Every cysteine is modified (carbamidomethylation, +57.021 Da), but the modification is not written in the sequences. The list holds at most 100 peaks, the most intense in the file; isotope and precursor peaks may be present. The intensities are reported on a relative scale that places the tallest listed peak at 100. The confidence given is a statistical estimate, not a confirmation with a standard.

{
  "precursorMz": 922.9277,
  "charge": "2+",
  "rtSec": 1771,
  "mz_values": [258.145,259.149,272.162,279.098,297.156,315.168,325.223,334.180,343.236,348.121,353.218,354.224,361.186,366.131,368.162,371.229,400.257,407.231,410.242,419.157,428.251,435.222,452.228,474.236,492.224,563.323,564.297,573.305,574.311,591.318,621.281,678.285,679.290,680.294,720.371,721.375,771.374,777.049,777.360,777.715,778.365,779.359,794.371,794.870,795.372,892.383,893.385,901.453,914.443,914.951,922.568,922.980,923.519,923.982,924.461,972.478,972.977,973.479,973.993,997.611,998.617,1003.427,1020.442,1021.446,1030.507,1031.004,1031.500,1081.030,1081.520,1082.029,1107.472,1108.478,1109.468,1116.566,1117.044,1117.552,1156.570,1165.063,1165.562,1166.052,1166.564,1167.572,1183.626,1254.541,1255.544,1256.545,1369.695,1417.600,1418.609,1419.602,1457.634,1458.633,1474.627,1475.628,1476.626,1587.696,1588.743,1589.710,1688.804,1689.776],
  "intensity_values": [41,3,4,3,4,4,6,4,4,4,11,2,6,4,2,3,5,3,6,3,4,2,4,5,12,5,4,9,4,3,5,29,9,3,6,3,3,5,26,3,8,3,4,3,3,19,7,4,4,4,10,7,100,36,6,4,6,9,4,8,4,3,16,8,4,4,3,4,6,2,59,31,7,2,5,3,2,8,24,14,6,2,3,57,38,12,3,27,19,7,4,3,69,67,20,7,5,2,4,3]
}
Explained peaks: 258.145 = b(3) | 259.149 = b(3) 13C | 272.162 = int. TIG | 343.236 = a(4) | 353.218 = b(4)-H2O | 354.224 = b(4)-H2O 13C | 361.186 = y(3) | 368.162 = int. GYF | 371.229 = b(4) | 400.257 = a(5) | 410.242 = b(5)-H2O | 428.251 = b(5) | 435.222 = int. TIGY | 492.224 = y(4) | 563.323 = a(6) | 573.305 = b(6)-H2O | 574.311 = b(6)-H2O 13C | 591.318 = b(6) | 678.285 = y(6) | 679.290 = y(6) 13C | 680.294 = y(6) 13C2 | 720.371 = b(7)-H2O | 721.375 = b(7)-H2O 13C | 777.360 = y(7) | 778.365 = y(7) 13C | 794.371 = y(14)++ | 794.870 = y(14)++ 13C | 795.372 = y(14)++ 13C2 | 892.383 = y(8) | 893.385 = y(8) 13C | 1003.427 = y(9)-NH3 | 1020.442 = y(9) | 1021.446 = y(9) 13C | 1107.472 = y(10) | 1108.478 = y(10) 13C | 1254.541 = y(11) | 1255.544 = y(11) 13C | 1256.545 = y(11) 13C2 | 1417.600 = y(12) | 1418.609 = y(12) 13C | 1419.602 = y(12) 13C2 | 1474.627 = y(13) | 1475.628 = y(13) 13C | 1476.626 = y(13) 13C2 | 1587.696 = y(14)
Leading candidate: GVTIGYFSQDVGEMEGR
How sure: firm, 99%
Chemical formula: C79H121N21O28S | Calculated mass: 1843.8411 Da | Precursor error: -0.1 ppm | Explained intensity: 63% | Bond coverage: 11 of 16 | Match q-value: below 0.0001 | From protein: Probable ATP-binding protein YbiT (MXAN_0622, Q1DEN3) | Organism: Myxococcus xanthus | Neutral mass: 1843.841 Da

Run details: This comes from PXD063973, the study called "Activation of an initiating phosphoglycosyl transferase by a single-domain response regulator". Biological source: Myxococcus xanthus DK 1622. Sample details: strain: DK1622 background; material: cells. The protease used was trypsin. Instrument used: Orbitrap Exploris 480. Fragmentation used: HCD.